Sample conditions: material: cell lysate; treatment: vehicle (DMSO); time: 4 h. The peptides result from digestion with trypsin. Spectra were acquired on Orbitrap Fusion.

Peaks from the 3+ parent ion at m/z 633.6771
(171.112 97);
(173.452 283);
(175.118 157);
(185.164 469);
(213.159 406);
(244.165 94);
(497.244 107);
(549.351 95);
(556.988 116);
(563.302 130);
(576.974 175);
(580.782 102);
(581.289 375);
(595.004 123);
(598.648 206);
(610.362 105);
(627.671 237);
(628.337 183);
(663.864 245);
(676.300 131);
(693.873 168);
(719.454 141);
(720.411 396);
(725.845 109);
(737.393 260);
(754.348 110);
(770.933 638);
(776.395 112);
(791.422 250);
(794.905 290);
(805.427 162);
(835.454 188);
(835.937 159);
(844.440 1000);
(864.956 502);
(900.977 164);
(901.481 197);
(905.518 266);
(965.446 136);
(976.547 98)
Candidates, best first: {"AVFSKDQFAGEGLVFKR": "99%"}
Chemical formula: C88H135N23O24
Matched intensity: 23%
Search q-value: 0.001
Precursor neutral mass: 1898.009 Da
Peaks accounted for: 171.11 = b2+ | 175.12 = y1+ | 549.35 = y4+ | 576.97 = y15+++ | 627.67 = parent-H2O+++ | 719.45 = y6+ | 776.40 = b7+ | 791.42 = y14++ | 864.96 = y15++ | 905.52 = y8+ | 976.55 = y9+